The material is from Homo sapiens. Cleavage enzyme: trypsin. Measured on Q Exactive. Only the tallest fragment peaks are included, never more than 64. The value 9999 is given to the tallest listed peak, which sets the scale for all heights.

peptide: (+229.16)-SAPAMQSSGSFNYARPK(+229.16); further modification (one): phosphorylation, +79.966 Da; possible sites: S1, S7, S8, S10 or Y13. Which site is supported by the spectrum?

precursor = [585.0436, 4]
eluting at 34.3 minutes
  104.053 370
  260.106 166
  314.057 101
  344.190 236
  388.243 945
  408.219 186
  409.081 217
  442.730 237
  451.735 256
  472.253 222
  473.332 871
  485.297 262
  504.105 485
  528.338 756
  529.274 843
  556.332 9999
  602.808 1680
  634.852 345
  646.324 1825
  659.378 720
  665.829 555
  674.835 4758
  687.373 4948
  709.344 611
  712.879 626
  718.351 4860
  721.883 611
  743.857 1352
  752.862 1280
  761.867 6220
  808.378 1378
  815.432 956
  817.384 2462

(+229.16)-SAPAMQSSGSFNY(+79.97)ARPK(+229.16), with Y13 as the site. There is a fit between y5++ at 472.253, y6++ at 529.274 and y7++ at 602.808 and Y13, and none between y5++ at 472.253, y6++ at 529.274 and y7++ at 602.808 and S10. Take y7++ at 602.808, y8++ at 646.324 and y9++ at 674.835: this evidence fits Y13 and not S8. y8++ at 646.324, y9++ at 674.835 and y10++ at 718.351: consistent with Y13, not with S7.

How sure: confident, 99%
Fragment assignments: y2+ 473.332 | y5++ 472.253 | y6++ 529.274 | y7++ 602.808 | y8++ 646.324 | y9++ 674.835 | y10++ 718.351 | y11++ 761.867 | b2+ 388.243 | b3+ 485.297 | b4+ 556.332 | b5+ 687.373 | b6+ 815.432 | y9-H2O++ 665.829 | y10-H2O++ 709.344 | y11-H2O++ 752.862 | y12-NH3++ 817.384 | a4+ 528.338 | a5+ 659.378 | internal MQ 260.106 | immonium M 104.053